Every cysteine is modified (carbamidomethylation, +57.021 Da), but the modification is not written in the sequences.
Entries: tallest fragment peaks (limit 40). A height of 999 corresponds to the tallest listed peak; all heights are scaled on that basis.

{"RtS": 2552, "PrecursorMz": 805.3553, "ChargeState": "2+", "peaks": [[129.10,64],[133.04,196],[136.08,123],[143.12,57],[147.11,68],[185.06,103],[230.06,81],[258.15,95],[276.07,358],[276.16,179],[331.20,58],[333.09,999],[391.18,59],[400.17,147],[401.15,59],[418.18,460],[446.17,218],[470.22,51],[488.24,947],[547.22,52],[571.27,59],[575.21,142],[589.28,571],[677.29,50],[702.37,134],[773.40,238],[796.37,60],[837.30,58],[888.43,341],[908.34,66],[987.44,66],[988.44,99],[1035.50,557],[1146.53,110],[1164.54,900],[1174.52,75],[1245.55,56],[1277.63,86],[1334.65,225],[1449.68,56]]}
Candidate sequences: {"CDGIEFDAITPDEK": "secure"}
Modified residues: only the fixed ones | Calculated mass: 1608.6978 Da | Matched intensity: 88% | Neutral mass: 1608.696 Da
Fragment ions: 147.11 is y1; 276.16 is y2; 391.18 is y3; 488.24 is y4; 589.28 is y5; 702.37 is y6; 773.40 is y7; 888.43 is y8; 1035.50 is y9; 1164.54 is y10; 1277.63 is y11; 1334.65 is y12; 1449.68 is y13; 276.07 is b2; 333.09 is b3; 446.17 is b4; 575.21 is b5; 837.30 is b7; 908.34 is b8; 129.10 is y1-H2O; 258.15 is y2-H2O; 470.22 is y4-H2O; 571.27 is y5-H2O; 1146.53 is y10-H2O; 133.04 is a1; 418.18 is a4; 547.22 is a5

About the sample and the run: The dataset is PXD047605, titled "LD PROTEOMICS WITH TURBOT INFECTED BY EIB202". Sample from Scophthalmus maximus. Experimental condition: material: liver lipid droplets; time: 48 hours post-injection; treatment: PBS injection (control). Proteins were proteolysed with trypsin. Spectra were acquired by HCD fragmentation; the instrument was Q Exactive HF.